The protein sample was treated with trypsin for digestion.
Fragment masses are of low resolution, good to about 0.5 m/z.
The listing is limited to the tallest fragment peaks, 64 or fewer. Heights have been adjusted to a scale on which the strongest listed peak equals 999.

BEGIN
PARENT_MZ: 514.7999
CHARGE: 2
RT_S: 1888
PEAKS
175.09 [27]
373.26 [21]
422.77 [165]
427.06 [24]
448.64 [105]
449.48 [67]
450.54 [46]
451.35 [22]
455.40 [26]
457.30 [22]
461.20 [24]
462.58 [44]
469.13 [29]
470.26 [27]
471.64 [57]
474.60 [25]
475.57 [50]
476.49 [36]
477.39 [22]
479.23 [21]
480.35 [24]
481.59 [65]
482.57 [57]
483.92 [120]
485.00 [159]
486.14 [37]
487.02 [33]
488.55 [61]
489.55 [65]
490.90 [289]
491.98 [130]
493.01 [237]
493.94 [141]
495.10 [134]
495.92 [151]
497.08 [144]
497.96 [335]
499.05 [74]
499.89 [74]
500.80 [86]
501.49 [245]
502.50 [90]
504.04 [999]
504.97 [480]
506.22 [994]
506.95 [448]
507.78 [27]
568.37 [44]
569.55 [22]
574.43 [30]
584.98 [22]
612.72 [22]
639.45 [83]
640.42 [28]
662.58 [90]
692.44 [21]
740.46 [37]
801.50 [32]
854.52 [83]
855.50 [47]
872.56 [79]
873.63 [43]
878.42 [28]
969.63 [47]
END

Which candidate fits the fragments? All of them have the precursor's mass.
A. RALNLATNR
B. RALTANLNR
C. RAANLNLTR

Answer: A (RALNLATNR). b and y ions matched to peaks: 10 for A, 5 for B and 5 for C.

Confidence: 99%
Annotation:
- 175.09: y1
- 373.26: y3-NH3
- 455.40: b4
- 461.20: y4
- 506.22: precursor-H2O++
- 568.37: b5
- 569.55: b5 iso1
- 574.43: y5
- 639.45: b6
- 640.42: b6 iso1
- 740.46: b7
- 801.50: y7
- 854.52: b8
- 872.56: y8
- 873.63: y8 iso1